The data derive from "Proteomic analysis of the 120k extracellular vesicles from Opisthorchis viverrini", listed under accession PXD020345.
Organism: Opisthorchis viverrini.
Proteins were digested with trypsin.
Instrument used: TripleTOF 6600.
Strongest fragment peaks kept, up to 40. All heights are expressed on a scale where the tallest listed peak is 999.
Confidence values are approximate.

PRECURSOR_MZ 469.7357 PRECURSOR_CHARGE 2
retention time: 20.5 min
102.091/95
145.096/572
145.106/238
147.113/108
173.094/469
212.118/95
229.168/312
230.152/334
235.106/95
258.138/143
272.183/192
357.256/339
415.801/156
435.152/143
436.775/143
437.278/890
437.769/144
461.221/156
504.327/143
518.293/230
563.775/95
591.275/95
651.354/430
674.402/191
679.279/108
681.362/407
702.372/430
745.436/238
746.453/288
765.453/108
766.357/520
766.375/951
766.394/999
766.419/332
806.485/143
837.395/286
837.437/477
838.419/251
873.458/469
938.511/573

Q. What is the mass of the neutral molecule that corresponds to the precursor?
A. A neutral mass of 937.457 Da follows from (m/z − 1.00728) × 2.

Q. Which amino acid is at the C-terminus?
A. K, that is, lysine.

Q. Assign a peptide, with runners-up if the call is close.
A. TADM(ox)FPLK - secure

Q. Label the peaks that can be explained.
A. a2 at 145.096; y1 at 147.113; b2 at 173.094; y3 at 357.256; b4 at 435.152; parent-17^2+ at 461.221; y4 at 504.327; y5 at 651.354; b6 at 679.279; y6 at 766.375; y7 at 837.437

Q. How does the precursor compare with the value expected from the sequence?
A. The error is -1.1 ppm, given a calculated m/z of 469.7362.

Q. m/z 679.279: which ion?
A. m/z 679.279 is due to b6, that is, the first 6 residues (TADMFP), charge 1+.

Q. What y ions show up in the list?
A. y1, y3, y4, y5, y6 and y7.

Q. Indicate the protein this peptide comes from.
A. GDA1/CD39 family protein (X801_00186, A0A1S8XB08), residues 224 to 231 (not unique: other genes encoding it, 2).